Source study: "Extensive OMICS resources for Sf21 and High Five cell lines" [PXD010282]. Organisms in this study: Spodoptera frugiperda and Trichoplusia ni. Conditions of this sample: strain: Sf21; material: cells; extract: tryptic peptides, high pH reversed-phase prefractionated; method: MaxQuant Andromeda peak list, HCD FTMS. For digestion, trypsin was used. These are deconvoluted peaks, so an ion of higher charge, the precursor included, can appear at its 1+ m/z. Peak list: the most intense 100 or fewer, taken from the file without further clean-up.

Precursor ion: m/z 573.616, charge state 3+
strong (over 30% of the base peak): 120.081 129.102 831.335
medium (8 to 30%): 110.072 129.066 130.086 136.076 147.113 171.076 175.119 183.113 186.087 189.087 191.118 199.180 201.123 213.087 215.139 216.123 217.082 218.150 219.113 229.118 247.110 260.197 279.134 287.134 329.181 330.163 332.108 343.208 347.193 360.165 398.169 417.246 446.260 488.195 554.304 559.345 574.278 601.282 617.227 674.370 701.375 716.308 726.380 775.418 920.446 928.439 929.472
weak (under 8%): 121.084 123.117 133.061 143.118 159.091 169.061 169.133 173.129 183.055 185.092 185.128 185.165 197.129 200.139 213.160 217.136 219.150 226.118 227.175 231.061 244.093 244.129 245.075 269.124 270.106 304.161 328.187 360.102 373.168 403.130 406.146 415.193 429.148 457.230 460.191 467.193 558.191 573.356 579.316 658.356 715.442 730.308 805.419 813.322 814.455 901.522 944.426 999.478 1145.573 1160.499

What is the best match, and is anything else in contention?
KDEDLDDLTDLVEAK [almost certain]

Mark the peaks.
[(831.335, "b7"), (129.102, "y1-H2O"), (147.113, "y1"), (674.370, "y6"), (201.123, "y2-NH3"), (775.418, "y7"), (218.150, "y2"), (488.195, "b4"), (329.181, "y3-H2O"), (347.193, "y3"), (446.260, "y4"), (559.345, "y5"), (130.086, "y1-NH3"), (330.163, "y3-NH3"), (716.308, "b6"), (601.282, "b5"), (244.129, "b2"), (360.102, "DED internal"), (200.139, "y2-H2O"), (328.187, "DLV internal"), (373.168, "b3"), (226.118, "b2-H2O"), (944.426, "b8"), (1160.499, "b10"), (813.322, "b7-H2O"), (457.230, "LDDL internal")]

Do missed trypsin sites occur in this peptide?
1, namely after K1.